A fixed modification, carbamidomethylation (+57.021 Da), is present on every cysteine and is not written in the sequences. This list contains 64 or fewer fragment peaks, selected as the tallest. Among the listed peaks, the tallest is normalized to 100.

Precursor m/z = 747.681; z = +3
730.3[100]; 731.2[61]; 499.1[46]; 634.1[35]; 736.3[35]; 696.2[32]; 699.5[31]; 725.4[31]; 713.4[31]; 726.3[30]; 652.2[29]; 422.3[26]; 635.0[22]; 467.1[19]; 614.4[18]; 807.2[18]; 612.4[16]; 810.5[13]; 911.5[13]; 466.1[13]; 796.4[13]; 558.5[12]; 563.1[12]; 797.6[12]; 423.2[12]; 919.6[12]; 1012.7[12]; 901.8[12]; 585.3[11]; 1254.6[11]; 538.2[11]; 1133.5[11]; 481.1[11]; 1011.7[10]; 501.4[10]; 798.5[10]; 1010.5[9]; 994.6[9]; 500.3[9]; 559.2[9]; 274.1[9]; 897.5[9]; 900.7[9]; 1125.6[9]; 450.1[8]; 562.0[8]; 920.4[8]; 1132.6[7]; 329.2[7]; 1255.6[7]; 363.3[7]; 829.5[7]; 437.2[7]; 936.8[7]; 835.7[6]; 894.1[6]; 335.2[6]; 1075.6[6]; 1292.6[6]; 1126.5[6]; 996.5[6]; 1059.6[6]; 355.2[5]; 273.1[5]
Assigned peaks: 335.2 = y3 +TSK | 422.3 = y4 +S | 796.4 = y7 +CTI | 897.5 = y8 +T | 1011.7 = y9 +N | 614.4 = y11^2 +TN(+0.98) | 807.2 = y15^2 | 829.5 = b8 | 558.5 = b11^2 +ANT | 919.6 = y17-18^2 | 725.4 = b7-17 | 996.5 = b10-18 | 499.1 = b10-18^2
Candidate: ISNANEISANTN(+0.98)NTCTISTSK
ID confidence: about even, 45%
Alternative assignments: ISNANEISANTNN(+0.98)TCTISTSK - about even, 40%; ISNANEISAN(+0.98)TNNTCTISTSK - less likely, 5%
The site of the modification is ambiguous.
Protein: SWI/SNF global transcription activator complex subunit SWP82 (SWP82, P43554)
Observed mass: 2240.021 Da

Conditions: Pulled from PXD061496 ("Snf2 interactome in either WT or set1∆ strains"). The sample comes from Saccharomyces cerevisiae. Conditions of this sample: material: Snf2-GFP affinity purification; extract: GFP nanobody pull-down, in-gel trypsin digest. Cleaved with trypsin. Acquisition instrument: Orbitrap Fusion. Low-resolution MS/MS; allow 0.5 m/z on fragment masses.